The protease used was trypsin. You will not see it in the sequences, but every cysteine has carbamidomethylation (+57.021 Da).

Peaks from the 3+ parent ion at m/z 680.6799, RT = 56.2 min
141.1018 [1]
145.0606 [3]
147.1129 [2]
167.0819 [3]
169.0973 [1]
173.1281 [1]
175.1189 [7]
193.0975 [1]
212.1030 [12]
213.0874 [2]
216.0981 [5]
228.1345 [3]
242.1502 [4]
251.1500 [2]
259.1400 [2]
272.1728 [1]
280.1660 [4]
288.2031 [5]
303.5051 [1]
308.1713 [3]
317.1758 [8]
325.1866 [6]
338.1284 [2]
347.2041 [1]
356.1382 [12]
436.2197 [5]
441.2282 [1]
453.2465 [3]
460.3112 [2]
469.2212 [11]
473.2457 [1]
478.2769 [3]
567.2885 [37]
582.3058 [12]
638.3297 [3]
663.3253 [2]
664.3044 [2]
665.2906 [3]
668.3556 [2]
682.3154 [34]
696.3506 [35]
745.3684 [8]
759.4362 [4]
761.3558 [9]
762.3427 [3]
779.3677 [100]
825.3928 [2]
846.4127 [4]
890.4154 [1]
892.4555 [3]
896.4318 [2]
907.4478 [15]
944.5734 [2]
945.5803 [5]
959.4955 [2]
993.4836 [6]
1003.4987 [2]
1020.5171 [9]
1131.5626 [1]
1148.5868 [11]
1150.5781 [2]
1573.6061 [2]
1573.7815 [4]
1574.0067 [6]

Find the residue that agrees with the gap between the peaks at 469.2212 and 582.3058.
Observed difference: 113.0846. Matching residue: leucine or isoleucine (L/I). Residue mass: 113.0841.

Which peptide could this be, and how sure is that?
SMHLLNPNLQIPN[Deamidated]GYATR
Confidence in the match: 0.99

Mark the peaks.
y1	175.1189
NP internal	212.1030
PN[Deamidated] internal	213.0874
LN internal	228.1345
LQ internal	242.1502
HL internal	251.1500
y2-NH3	259.1400
LNP internal	325.1866
b3-H2O	338.1284
y3	347.2041
b3	356.1382
a4	441.2282
PNLQ internal	453.2465
b4	469.2212
HLLN internal	478.2769
y5	567.2885
b5	582.3058
y6-H2O	664.3044
y6-NH3	665.2906
a6	668.3556
y6	682.3154
b6	696.3506
y7-H2O	761.3558
y7-NH3	762.3427
y7	779.3677
b8-NH3	890.4154
y8	892.4555
b8	907.4478
b9-NH3	1003.4987
precursor²⁺	1020.5171
b10-NH3	1131.5626
b10	1148.5868

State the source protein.
Uncharacterized protein (A0A3Q0KHR9), residues 31 to 48.

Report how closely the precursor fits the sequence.
Calc. m/z 680.6826, error -3.9 ppm.

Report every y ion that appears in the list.
y1, y3, y5, y6, y7 and y8.

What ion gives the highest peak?
The identity of the m/z 779.3677 peak is y7: the last 7 residues (PNGYATR), charge 1+.